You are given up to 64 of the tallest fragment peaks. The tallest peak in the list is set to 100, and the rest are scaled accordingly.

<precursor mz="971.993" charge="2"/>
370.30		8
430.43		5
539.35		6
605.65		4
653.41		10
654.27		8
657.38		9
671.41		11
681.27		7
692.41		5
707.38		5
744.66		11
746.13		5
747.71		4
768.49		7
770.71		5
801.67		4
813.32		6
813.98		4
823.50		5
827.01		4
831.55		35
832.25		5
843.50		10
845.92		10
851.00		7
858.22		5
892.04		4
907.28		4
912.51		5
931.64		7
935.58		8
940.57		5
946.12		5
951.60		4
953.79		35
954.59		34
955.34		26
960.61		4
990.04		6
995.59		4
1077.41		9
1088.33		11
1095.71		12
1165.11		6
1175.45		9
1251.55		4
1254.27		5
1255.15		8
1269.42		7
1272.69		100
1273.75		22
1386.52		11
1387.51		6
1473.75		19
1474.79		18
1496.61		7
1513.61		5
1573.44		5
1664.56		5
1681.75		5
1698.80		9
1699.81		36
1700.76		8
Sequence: IQ(deam)QVSNPSGTVSSGGLGEPK (prob. 70%); IQQ(deam)VSNPSGTVSSGGLGEPK (prob. 15%); IQQVSN(deam)PSGTVSSGGLGEPK (prob. 10%)
Organism: Serendipita vermifera
Assigned peaks under the best match:
430.43,y4+
539.35,b5-H2O+
653.41,b6-H2O+
657.38,y7+
671.41,b6+
744.66,y8+
768.49,b7+
813.32,y9-H2O+
831.55,y9+
851.00,y18++
995.59,b10-H2O+
1088.33,y12+
1095.71,b11-NH3+
1175.45,y13+
1272.69,y14+
1273.75,y14+ isotope
1386.52,y15+
1387.51,y15+ isotope
1473.75,y16+
1474.79,y16+ isotope
1496.61,b16-NH3+
1513.61,b16+
1681.75,b18-H2O+
1699.81,b18+

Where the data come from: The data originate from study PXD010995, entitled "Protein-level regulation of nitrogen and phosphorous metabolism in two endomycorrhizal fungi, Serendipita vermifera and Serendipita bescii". Species: Serendipita vermifera MAFF 305830. Sample details: method: 2D LC-MS/MS, LTQ Orbitrap. enzyme=trypsin. Fragment masses are of low resolution, good to about 0.5 m/z.